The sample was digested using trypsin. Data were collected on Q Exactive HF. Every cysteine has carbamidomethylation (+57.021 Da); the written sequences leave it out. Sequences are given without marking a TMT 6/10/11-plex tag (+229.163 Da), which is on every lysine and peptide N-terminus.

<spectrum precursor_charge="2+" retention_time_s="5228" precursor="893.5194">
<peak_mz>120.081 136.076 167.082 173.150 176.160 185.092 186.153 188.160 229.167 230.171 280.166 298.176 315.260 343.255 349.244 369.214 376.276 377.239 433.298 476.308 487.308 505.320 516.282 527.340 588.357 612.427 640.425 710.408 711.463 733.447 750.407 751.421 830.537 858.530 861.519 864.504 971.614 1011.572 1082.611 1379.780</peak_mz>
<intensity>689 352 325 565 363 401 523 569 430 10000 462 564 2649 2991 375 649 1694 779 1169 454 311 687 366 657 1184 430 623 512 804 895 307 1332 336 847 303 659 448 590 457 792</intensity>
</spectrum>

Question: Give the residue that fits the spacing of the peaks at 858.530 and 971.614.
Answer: Measured gap 113.084 versus residue mass 113.084: a match to leucine or isoleucine (L/I).

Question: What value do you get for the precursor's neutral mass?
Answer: 1785.024 Da, which is the difference m/z − 1.00728 multiplied by 2.

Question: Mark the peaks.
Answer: 230.171 = whole tag; 343.255 = b1; 315.260 = a1; 376.276 = y1; 751.421 = y4-CH4SO; 588.357 = y3-CH4SO; 858.530 = b6; 711.463 = b5; 1379.780 = y10-CH4SO; 120.081 = immonium F; 505.320 = y2; 864.504 = y5-CH4SO; 527.340 = b3; 369.214 = PSLA internal; 640.425 = b4; 1011.572 = y6-CH4SO; 298.176 = PSL internal; 280.166 = PSL-H2O internal; 1082.611 = y7-CH4SO; 971.614 = b7; 612.427 = a4; 516.282 = PSLAF internal; 136.076 = immonium Y; 830.537 = a6; 487.308 = y2-H2O; 861.519 = precursor-CH4SO++

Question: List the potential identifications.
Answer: LPSLAFLYM(+15.99)EK
Chance of being right: 99%

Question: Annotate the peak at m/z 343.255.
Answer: It is b1 at m/z 343.255: the first residue (L), charge 1+.